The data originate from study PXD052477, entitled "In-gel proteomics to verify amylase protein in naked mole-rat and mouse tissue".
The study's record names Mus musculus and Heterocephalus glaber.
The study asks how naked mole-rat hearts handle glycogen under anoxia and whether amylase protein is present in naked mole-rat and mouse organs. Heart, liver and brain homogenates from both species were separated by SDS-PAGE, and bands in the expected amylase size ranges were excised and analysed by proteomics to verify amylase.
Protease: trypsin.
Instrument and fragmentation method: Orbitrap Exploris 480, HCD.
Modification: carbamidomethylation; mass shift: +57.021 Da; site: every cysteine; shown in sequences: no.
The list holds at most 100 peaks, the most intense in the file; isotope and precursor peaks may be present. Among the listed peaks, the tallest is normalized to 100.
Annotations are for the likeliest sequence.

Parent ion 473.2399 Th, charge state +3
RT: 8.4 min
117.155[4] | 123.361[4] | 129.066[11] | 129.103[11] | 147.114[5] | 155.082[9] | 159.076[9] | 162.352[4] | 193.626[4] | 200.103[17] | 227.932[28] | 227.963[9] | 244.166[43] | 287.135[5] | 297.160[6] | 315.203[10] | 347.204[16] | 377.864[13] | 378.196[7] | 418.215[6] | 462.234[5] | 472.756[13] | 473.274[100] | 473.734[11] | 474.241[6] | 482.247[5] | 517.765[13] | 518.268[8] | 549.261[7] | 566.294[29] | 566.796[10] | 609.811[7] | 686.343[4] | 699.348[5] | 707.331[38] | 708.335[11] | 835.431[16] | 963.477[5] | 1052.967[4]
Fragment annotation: 347.204 y3 +ATR; 462.234 y4 +N[+0.9840]; 549.261 y5 +S; 707.331 y7 +GT; 835.431 y8 +K; 418.215 y8^2; 963.477 y9 +Q; 482.247 y9^2; 517.765 y10^2 +A; 566.294 y11^2 +P; 609.811 y12^2 +S; 129.066 b2 +GA; 200.103 b3 +A; 287.135 b4 +S; 159.076 int(AS); 518.268 y10^2 M+1; 566.796 y11^2 M+1; 708.335 y7 M+1
Proposed peptide: GAASPAQKGTSN[+0.9840]ATR (99%)
Mods: deamidation on N12; Chemical formula: C56H96N20O23; Explained intensity: 42%; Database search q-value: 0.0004; Organism: Mus musculus; Precursor neutral mass: 1416.698 Da